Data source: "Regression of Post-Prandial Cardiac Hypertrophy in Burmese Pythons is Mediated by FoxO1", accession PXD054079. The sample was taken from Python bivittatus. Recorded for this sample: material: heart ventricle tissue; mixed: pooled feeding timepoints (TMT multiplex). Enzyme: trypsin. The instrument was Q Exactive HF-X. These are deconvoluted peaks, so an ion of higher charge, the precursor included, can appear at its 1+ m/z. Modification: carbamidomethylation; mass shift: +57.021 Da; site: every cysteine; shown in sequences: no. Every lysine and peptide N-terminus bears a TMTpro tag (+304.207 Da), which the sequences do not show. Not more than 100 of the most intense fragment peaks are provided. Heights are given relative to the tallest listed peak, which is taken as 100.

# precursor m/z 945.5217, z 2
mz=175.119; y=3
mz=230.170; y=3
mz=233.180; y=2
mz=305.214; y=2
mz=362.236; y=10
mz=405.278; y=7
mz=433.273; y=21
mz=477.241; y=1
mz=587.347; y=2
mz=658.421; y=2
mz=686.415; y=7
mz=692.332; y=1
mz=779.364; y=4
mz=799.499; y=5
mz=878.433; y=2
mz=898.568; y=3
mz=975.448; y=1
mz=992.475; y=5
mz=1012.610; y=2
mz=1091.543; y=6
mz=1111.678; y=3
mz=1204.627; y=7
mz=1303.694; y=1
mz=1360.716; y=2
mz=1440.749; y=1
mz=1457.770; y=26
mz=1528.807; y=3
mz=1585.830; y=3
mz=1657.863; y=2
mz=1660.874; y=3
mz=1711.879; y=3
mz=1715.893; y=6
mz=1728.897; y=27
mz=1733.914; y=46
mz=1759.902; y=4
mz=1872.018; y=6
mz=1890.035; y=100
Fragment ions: 175.12 y1 +R | 477.24 y4 +SSQ | 692.33 y6 +SQ | 779.36 y7 +S | 878.43 y8 +V | 992.48 y9 +N | 1091.54 y10 +V | 1204.63 y11 +I | 1303.69 y12 +V | 1360.72 y13 +G | 1457.77 y14 +P | 1528.81 y15 +A | 362.24 b1 +G | 433.27 b2 +A | 587.35 b4 +PG | 686.42 b5 +V | 799.50 b6 +I | 898.57 b7 +V | 1012.61 b8 +N | 1111.68 b9 +V | 975.45 y9-NH3 | 1440.75 y14-NH3 | 405.28 a2 | 658.42 a5 | 1890.04 precursor | 305.21 cleaved tag
Possible identities:
  GAPGVIVNVSSQSSQR | 0.99
Chemical formula: C73[13C]7H137N23[15N]2O27 | Mass error: -0.1 ppm | Backbone bonds with an ion: 12 of 15 | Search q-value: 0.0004 | Source protein: L-xylulose reductase isoform X1 (DCXR, A0A9F2WBK5) | Neutral mass: 1889.029 Da